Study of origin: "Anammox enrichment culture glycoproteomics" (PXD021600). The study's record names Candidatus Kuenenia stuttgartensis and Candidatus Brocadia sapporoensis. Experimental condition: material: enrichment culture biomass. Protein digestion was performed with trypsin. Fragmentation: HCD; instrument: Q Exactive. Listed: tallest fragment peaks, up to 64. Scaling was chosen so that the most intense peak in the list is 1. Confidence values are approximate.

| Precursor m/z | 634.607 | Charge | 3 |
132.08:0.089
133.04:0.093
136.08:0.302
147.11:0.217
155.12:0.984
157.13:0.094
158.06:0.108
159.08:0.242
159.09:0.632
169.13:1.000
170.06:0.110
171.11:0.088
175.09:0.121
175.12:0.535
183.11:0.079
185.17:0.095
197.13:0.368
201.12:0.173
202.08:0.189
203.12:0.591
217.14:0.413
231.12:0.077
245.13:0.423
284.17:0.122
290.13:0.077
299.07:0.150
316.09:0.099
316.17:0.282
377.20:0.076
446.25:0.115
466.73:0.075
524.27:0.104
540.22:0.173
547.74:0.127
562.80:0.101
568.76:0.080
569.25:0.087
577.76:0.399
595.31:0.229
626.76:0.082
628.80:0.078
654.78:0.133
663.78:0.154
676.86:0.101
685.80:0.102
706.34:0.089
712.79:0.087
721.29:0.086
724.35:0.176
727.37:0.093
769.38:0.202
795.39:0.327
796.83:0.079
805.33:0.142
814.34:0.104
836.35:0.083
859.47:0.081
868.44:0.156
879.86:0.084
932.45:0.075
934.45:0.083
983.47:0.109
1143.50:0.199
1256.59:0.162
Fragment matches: [(175.12, "y1"), (377.20, "y3"), (524.27, "y4"), (595.31, "y5"), (724.35, "y6"), (795.39, "y7"), (932.45, "y8"), (466.73, "y8++"), (685.80, "y12++"), (836.35, "y14++"), (231.12, "b2"), (706.34, "y6-H2O"), (626.76, "y11-NH3++"), (203.12, "a2"), (159.09, "Imm-W")]
Shortlist:
- VMWDTDAIHAEAFAMR with a calcium ion in place of two protons (+37.947 Da); the site is not settled: strong